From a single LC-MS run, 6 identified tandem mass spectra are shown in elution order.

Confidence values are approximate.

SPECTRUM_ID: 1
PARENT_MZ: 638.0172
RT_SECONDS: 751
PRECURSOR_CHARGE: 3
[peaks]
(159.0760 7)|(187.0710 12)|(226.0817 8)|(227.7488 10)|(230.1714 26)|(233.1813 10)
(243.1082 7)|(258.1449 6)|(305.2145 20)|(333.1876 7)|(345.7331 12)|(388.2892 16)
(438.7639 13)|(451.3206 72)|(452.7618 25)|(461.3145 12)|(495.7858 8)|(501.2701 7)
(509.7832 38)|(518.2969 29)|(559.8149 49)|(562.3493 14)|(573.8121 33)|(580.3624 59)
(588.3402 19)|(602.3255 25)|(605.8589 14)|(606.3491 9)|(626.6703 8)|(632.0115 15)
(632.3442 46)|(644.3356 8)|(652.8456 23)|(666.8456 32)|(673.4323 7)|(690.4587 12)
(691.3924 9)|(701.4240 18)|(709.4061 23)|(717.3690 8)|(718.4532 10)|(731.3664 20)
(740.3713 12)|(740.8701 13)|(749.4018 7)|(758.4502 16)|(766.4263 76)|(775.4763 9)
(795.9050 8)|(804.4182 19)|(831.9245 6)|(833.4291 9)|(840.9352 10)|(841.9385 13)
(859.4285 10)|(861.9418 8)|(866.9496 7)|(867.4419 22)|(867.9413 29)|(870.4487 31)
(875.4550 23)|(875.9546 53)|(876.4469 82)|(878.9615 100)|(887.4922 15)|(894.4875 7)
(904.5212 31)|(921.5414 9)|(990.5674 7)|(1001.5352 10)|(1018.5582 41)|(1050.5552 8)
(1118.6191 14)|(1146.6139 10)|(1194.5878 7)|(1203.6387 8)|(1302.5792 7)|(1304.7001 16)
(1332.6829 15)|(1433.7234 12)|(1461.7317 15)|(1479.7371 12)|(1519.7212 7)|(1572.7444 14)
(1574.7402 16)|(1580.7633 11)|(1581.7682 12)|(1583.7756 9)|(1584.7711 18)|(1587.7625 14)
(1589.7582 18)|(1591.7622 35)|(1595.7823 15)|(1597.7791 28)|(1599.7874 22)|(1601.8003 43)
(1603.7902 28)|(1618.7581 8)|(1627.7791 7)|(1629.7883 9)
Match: (tmtpro)-RGSIGENQGEEK(tmtpro) (0.99)
Modifications: a TMTpro tag on the N-terminus and a TMTpro tag on K12
Molecular formula: C67[13C]14H136N20[15N]4O28
Fragment assignments: y1 at 451.32, y2 at 580.36, y3 at 709.41, y4 at 766.43, y5 at 894.49, y8 at 1194.59, b1 at 461.31, b4 at 718.45, b5 at 775.48, b6 at 904.52, b6²⁺ at 452.76, b7 at 1018.56, b7²⁺ at 509.78, b8 at 1146.61, b8²⁺ at 573.81, b9 at 1203.64, b9²⁺ at 602.33, b10 at 1332.68, b10²⁺ at 666.85, b11 at 1461.73, b11²⁺ at 731.37, y2-H2O at 562.35, y3-H2O at 691.39, y4-NH3 at 749.40, y11-H2O at 1433.72, y11-H2O²⁺ at 717.37, b3-NH3 at 588.34, b4-NH3 at 701.42, b5-NH3 at 758.45, b6-NH3 at 887.49, b7-NH3 at 1001.54, b7-NH3²⁺ at 501.27, a4 at 690.46, a7 at 990.57, a8 at 1118.62, precursor-H2O³⁺ at 632.01, precursor-NH3³⁺ at 632.34, internal GSI at 258.14, cleaved tag at 305.21

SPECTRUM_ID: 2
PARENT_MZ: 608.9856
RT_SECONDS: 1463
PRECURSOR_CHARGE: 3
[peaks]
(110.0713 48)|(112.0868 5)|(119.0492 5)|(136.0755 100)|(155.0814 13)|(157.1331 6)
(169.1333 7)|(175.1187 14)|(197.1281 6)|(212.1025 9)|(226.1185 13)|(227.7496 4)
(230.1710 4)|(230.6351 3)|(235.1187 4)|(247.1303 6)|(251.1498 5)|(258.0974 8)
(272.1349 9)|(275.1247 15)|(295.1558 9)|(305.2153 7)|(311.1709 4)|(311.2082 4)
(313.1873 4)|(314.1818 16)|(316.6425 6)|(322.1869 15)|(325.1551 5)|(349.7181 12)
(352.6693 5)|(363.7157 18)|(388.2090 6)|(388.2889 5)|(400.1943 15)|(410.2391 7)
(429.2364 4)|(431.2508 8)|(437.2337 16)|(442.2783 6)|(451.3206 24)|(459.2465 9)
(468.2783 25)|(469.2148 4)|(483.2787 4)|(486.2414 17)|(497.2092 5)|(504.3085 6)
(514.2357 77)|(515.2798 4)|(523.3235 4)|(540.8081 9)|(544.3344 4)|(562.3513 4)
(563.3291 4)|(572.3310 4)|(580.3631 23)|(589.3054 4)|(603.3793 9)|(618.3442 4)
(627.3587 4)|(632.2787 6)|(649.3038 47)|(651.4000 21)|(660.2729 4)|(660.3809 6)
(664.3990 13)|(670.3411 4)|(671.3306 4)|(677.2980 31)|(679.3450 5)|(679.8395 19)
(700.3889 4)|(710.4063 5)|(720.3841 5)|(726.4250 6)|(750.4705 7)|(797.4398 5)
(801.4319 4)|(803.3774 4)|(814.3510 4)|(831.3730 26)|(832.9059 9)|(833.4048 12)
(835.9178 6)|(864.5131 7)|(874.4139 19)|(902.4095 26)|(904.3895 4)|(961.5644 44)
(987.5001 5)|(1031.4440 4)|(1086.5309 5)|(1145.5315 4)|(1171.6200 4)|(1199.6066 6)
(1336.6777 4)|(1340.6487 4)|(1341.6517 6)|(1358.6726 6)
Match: (tmtpro)-YPVIQTDDERER (0.98)
Modifications: a TMTpro tag on the N-terminus
Molecular formula: C72[13C]7H126N20[15N]2O27
Taxon: Homo sapiens
Fragment assignments: y1 at 175.12, y3²⁺ at 230.64, y4 at 589.31, y4²⁺ at 295.16, y5²⁺ at 352.67, y11²⁺ at 679.35, b1 at 468.28, b3 at 664.40, y8-NH3 at 1031.44, y11-NH3 at 1340.65, immonium R-NH3 at 112.09, immonium Y at 136.08, cleaved tag at 305.22, y11-NH3 iso1 at 1341.65

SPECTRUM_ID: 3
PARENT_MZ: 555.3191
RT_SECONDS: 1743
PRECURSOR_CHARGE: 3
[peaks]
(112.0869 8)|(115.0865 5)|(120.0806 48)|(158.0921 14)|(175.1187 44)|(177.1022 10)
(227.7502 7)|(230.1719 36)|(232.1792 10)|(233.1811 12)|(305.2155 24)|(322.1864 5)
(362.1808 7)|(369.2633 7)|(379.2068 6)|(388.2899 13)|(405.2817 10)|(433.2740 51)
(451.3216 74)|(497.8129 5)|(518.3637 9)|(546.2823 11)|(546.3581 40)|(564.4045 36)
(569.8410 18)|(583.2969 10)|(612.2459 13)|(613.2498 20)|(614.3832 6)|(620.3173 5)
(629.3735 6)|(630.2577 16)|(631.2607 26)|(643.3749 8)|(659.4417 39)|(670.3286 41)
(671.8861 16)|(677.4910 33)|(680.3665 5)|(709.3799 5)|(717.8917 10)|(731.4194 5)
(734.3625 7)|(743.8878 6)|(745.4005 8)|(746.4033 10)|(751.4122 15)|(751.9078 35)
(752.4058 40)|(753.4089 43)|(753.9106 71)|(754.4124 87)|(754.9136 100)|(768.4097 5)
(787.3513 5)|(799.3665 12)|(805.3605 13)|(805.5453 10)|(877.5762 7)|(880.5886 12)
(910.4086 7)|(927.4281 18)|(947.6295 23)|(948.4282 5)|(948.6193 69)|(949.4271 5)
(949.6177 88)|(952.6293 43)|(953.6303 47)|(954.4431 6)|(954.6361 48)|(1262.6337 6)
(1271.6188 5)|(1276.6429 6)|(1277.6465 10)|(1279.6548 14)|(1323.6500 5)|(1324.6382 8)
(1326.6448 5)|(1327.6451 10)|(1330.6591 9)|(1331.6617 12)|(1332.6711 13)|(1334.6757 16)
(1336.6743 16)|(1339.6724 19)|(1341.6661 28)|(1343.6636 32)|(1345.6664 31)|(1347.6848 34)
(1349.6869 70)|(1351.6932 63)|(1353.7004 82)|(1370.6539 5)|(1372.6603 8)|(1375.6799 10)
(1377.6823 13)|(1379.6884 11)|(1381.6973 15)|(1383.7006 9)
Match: (tmtpro)-K(tmtpro)QESGFGFR (0.90)
Modifications: a TMTpro tag on the N-terminus and a TMTpro tag on K1
Molecular formula: C63[13C]14H120N16[15N]4O20
Taxon: Homo sapiens
Fragment assignments: y1 at 175.12, y2 at 322.19, y3 at 379.21, y5 at 583.30, y6 at 670.33, y7 at 799.37, y8 at 927.43, b1²⁺ at 369.26, b3²⁺ at 497.81, b5²⁺ at 569.84, b6²⁺ at 643.37, b7²⁺ at 671.89, y1-NH3 at 158.09, y3-NH3 at 362.18, y8-NH3 at 910.41, immonium R-NH3 at 112.09, immonium F at 120.08, cleaved tag at 305.22

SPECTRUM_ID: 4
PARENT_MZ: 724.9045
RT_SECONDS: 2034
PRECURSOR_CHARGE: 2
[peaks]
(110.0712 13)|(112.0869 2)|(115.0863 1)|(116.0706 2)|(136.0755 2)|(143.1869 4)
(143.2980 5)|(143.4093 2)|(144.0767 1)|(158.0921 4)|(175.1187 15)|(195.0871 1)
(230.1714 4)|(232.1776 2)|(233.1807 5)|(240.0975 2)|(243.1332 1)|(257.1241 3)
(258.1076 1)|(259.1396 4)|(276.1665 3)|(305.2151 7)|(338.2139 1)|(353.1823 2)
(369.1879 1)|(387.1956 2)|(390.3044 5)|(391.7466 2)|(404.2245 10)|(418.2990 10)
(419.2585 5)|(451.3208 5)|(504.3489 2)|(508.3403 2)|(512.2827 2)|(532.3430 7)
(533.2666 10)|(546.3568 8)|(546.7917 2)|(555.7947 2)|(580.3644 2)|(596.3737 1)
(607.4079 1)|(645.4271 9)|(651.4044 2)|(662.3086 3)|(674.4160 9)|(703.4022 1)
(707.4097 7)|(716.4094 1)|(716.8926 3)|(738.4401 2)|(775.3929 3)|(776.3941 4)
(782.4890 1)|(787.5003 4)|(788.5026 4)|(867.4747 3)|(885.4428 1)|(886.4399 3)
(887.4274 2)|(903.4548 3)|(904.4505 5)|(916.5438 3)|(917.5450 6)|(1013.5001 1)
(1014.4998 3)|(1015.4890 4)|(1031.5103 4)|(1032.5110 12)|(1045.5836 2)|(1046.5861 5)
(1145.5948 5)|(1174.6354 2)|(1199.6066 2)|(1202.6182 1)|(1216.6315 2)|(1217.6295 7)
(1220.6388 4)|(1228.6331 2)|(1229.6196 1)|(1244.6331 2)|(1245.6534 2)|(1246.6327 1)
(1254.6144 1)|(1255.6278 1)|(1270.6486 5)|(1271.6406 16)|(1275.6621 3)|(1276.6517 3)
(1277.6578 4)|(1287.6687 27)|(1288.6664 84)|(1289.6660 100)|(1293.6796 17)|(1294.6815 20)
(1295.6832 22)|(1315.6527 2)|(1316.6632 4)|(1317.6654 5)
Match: (tmtpro)-LQQLEEQTR (0.99)
Modifications: a TMTpro tag on the N-terminus
Molecular formula: C55[13C]7H106N16[15N]2O21
Taxon: Homo sapiens
Fragment assignments: y1 at 175.12, y2 at 276.17, y3 at 404.22, y4 at 533.27, y5 at 662.31, y6 at 775.39, y7 at 903.45, y8 at 1031.51, b1 at 418.30, b2 at 546.36, b3 at 674.42, b4 at 787.50, b5 at 916.54, b6 at 1045.58, y1-NH3 at 158.09, y2-NH3 at 259.14, y3-NH3 at 387.20, y7-H2O at 885.44, y8-H2O at 1013.50, a1 at 390.30, immonium R-NH3 at 112.09, cleaved tag at 305.22

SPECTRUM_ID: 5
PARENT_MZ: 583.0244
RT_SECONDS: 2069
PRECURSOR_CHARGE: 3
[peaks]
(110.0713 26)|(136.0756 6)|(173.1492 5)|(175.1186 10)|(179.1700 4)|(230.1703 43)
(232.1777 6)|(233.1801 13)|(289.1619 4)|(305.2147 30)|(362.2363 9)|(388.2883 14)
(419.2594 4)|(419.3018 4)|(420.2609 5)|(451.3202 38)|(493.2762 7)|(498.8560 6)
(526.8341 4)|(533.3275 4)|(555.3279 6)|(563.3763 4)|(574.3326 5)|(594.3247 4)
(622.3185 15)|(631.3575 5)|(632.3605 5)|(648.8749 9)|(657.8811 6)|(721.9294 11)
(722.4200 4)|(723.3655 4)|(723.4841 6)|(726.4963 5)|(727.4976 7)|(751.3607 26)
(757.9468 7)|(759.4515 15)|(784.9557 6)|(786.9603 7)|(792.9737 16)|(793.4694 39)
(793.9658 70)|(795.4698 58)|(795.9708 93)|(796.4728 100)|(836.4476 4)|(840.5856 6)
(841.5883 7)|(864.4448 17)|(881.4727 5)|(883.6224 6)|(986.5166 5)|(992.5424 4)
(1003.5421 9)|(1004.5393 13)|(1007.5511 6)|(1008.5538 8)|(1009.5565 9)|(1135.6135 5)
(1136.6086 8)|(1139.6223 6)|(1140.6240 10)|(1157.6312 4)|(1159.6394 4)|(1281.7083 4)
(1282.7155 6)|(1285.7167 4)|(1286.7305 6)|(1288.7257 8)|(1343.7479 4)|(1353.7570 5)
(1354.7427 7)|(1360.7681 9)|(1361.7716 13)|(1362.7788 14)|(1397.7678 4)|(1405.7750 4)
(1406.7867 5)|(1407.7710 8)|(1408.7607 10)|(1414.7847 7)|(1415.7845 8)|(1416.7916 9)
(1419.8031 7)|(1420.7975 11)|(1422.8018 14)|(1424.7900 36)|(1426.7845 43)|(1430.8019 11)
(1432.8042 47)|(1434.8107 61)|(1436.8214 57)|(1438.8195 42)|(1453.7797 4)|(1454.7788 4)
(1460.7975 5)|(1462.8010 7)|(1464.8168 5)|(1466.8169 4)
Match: (tmtpro)-GMEELK(tmtpro)K(tmtpro) (0.90)
Modifications: a TMTpro tag on the N-terminus, a TMTpro tag on K6 and a TMTpro tag on K7
Molecular formula: C59[13C]21H138N12[15N]6O21S
Taxon: Homo sapiens
Fragment assignments: y1 at 451.32, y2 at 883.62, y3²⁺ at 498.86, y4²⁺ at 563.38, b1 at 362.24, b2 at 493.28, b3 at 622.32, b4 at 751.36, b5 at 864.44, b6²⁺ at 648.87, a3 at 594.32, a4 at 723.37, a5 at 836.45, cleaved tag at 305.21

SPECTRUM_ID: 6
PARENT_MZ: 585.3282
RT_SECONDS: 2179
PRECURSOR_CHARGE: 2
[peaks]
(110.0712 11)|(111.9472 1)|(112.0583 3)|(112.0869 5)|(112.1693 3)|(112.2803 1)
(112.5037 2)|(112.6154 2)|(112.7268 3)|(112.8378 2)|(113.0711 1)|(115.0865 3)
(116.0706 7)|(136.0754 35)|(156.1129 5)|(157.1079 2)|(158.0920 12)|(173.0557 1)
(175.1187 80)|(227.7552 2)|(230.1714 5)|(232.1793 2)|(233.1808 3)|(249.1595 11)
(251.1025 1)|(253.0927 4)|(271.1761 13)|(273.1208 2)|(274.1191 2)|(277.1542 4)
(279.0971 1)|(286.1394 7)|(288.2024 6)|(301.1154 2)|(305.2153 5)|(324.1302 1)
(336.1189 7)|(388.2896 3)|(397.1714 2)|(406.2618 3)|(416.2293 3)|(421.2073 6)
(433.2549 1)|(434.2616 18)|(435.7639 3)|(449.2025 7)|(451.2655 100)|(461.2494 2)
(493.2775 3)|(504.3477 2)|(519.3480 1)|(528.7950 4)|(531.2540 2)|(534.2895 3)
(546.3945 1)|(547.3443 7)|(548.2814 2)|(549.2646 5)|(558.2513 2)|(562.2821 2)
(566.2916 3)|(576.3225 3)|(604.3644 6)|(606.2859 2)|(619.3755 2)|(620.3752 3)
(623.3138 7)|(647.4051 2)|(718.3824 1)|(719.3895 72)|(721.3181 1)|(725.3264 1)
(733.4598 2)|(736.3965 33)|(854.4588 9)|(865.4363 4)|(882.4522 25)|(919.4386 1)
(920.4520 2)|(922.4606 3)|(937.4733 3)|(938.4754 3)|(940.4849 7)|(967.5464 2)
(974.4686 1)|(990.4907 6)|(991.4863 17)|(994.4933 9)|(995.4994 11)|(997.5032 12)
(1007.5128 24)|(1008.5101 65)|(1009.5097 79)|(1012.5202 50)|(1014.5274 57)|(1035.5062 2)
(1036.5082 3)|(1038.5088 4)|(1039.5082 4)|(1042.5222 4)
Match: (tmtpro)-EIGDYIR (0.99)
Modifications: a TMTpro tag on the N-terminus
Molecular formula: C46[13C]7H85N11[15N]2O16
Taxon: Homo sapiens
Fragment assignments: y1 at 175.12, y2 at 288.20, y3 at 451.27, y4 at 566.29, y5 at 623.31, y6 at 736.40, b1 at 434.26, b2 at 547.34, b3 at 604.36, b4 at 719.39, b5 at 882.45, y1-H2O at 157.11, y1-NH3 at 158.09, y2-NH3 at 271.18, y3-H2O at 433.25, y4-H2O at 548.28, y4-NH3 at 549.26, y5-NH3 at 606.29, y6-H2O at 718.38, a1 at 406.26, a2 at 519.35, a5 at 854.46, precursor-H2O²⁺ at 576.32, internal GD at 173.06, internal YI-CO at 249.16, internal DY-CO at 251.10, internal YI at 277.15, internal DY at 279.10, internal IGD at 286.14, internal GDY at 336.12, internal IGDY at 449.20, immonium R-NH3 at 112.09, immonium Y at 136.08, cleaved tag at 305.22

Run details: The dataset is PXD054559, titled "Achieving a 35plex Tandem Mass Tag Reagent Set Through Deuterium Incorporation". In terms of species, the sample is from Homo sapiens. Sample conditions: material: cells. The protein sample was treated with trypsin for digestion. Fragmentation method: HCD.